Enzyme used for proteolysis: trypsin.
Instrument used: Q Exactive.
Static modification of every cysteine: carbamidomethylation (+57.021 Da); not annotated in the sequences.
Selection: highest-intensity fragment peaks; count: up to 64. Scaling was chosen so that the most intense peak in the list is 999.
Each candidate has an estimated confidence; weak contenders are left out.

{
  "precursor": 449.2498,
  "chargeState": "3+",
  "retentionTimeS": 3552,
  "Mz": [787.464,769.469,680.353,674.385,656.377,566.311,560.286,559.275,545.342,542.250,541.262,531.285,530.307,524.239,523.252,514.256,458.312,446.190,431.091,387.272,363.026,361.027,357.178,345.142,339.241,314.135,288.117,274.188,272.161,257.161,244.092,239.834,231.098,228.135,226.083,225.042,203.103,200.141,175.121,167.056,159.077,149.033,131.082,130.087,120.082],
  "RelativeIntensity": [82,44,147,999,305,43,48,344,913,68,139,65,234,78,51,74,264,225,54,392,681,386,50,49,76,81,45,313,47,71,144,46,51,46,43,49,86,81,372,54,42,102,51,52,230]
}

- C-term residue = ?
  It is arginine (R).

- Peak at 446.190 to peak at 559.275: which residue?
  Between the peaks lies a gap of 113.085, matching leucine or isoleucine (L/I), for which the residue mass is 113.084.

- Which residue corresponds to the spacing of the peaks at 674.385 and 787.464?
  The gap comes to 113.079. The residue that fits is leucine or isoleucine (L/I), residue mass 113.084.

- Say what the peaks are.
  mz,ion
175.121,y1 +R
274.188,y2 +V
387.272,y3 +L
458.312,y4 +A
545.342,y5 +S
674.385,y6 +E
787.464,y7 +L
203.103,b2 +TT
446.190,b4 +EN
559.275,b5 +L
257.161,y2-NH3
656.377,y6-H2O
314.135,b3-H2O
541.262,b5-H2O
542.250,b5-NH3
131.082,int. SA-CO
159.077,int. SA
200.141,int. NL-CO
226.083,int. EN-H2O
228.135,int. NL
231.098,int. TE
244.092,int. EN
272.161,int. SAL
288.117,int. ESA
345.142,int. TEN
357.178,int. ENL

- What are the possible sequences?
  TTENLLESALVR
Certainty: confident, 99%

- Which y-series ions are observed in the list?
  y1, y2, y3, y4, y5, y6 and y7.

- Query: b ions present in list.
  b2, b4 and b5.